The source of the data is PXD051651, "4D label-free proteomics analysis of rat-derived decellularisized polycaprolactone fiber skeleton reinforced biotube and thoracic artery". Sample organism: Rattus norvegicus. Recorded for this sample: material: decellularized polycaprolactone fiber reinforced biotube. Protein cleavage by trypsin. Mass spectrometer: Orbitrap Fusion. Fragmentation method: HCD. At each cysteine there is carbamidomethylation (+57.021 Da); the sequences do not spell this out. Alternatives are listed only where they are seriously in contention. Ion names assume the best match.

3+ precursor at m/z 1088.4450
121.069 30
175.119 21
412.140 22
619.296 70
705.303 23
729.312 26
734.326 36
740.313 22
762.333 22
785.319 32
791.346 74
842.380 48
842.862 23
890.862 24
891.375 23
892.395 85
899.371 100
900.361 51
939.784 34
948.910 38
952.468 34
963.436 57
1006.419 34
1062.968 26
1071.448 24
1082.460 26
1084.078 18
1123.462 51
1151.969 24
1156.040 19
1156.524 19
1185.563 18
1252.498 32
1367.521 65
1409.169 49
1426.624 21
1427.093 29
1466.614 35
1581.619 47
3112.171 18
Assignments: 175.119 = y1 +R, 619.296 = y5, 734.326 = y6 +N(+0.98), 791.346 = y7 +G, 892.395 = y8 +T, 963.436 = y9 +A, 1123.462 = y10 +C, 1252.498 = y11 +E, 1367.521 = y12 +D, 1466.614 = y13 +V, 1581.619 = y14 +D, 412.140 = b3 +CNH, 729.312 = b6 +GFI, 705.303 = b12²⁺, 785.319 = b13²⁺ +C, 899.371 = b15²⁺ +ID, 948.910 = b16²⁺ +V, 1006.419 = b17²⁺ +D, 890.862 = b15-NH3²⁺
Best candidate: CNHGFILSHNNDCIDVDECATGN(+0.98)GNLCR
Conf.: near certain, 98%
Chemical formula: C129H199N43O49S4 | Backbone bonds with an ion: 15 of 27 | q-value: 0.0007 | Protein: Fibrillin-1 (Fbn1, A6HPX0) | Position in protein: 1917-1944 | Precursor neutral mass: 3262.313 Da | Residues whose order the peaks leave open: C1-H3, G4-I6, L7-D12, G24-C27